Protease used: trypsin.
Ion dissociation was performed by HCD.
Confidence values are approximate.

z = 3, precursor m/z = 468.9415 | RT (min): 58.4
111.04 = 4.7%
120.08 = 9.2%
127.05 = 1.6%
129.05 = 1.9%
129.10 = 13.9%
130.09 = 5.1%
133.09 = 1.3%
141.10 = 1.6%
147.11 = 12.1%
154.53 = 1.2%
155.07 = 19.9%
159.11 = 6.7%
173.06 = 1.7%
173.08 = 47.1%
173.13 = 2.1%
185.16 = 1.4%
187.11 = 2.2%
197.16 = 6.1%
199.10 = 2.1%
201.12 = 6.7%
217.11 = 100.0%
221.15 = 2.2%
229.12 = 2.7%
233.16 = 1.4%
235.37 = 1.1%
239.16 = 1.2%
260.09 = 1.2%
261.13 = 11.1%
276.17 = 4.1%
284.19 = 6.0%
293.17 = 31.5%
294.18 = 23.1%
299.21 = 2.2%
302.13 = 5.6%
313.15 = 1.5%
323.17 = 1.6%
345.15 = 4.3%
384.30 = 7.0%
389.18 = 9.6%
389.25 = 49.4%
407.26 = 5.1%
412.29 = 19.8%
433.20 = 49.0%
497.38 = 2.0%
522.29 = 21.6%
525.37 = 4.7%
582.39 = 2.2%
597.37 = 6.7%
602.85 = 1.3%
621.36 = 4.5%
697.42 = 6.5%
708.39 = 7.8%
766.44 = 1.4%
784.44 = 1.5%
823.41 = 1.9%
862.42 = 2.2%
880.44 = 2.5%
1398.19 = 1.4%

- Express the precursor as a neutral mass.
  Result 1403.803 Da; calc: (m/z − 1.00728) × 3.

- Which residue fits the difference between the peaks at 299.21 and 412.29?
  With a residue mass of 113.08, leucine or isoleucine (L/I) matches the gap of 113.08.

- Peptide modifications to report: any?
  No, none.

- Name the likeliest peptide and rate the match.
  KLGLLGDSVDIFK [confident, 99%]

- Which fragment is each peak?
  120.08 [imm(F)]; 129.10 [y_1-H2O]; 130.09 [y_1-NH3]; 141.10 [b_3-H2O^2+]; 147.11 [y_1]; 260.09 [GDS internal]; 276.17 [y_2-H2O]; 284.19 [LGL internal]; 294.18 [y_2]; 299.21 [b_3]; 302.13 [DSV internal]; 384.30 [a_4]; 389.25 [y_3-H2O]; 407.26 [y_3]; 412.29 [b_4]; 497.38 [a_5]; 522.29 [y_4]; 525.37 [b_5]; 582.39 [b_6]; 621.36 [y_5]; 697.42 [b_7]; 708.39 [y_6]; 766.44 [b_8-H2O]; 823.41 [y_7]; 862.42 [y_8-H2O]; 880.44 [y_8]

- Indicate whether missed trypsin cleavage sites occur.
  Yes; the enzyme missed 1, after K1.

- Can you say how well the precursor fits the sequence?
  With a calculated m/z of 468.9414, the error comes to +0.2 ppm.